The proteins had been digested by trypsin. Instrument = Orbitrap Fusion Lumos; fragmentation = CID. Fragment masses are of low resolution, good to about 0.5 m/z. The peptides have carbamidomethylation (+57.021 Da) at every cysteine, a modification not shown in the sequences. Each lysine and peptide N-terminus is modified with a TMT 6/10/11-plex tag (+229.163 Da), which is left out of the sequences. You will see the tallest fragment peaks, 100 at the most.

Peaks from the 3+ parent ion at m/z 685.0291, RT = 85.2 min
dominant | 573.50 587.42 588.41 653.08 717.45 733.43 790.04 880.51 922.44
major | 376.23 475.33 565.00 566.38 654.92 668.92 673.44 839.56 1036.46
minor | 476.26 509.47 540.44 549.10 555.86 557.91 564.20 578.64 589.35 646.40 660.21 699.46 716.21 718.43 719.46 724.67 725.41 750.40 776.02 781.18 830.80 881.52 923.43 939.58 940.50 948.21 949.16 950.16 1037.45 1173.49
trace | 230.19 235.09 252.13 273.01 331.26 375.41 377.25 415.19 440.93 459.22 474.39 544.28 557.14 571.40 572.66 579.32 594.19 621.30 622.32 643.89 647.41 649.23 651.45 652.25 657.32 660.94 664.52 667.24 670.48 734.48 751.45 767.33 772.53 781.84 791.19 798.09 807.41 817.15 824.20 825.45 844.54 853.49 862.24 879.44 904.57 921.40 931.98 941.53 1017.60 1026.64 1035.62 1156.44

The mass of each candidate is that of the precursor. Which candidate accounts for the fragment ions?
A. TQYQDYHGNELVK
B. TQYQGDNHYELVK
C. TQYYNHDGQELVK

It is B, TQYQGDNHYELVK. How many b and y ions match? 16 for A, 26 for B and 17 for C.

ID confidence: 0.99
Fragment assignments: 331.26 b(1); 376.23 y(1); 377.25 y(1) isotope; 459.22 b(2); 475.33 y(2); 476.26 y(2) isotope; 509.47 y(6)++; 566.38 y(7)++; 571.40 y(3)-NH3; 587.42 b(8)++; 588.41 y(3); 589.35 y(3) isotope; 668.92 b(9)++; 699.46 y(4)-H2O; 717.45 y(4); 718.43 y(4) isotope; 733.43 b(10)++; 750.40 b(4); 751.45 b(4) isotope; 790.04 b(11)++; 807.41 b(5); 839.56 b(12)++; 880.51 y(5); 881.52 y(5) isotope; 922.44 b(6); 923.43 b(6) isotope; 1017.60 y(6); 1036.46 b(7); 1037.45 b(7) isotope; 1173.49 b(8)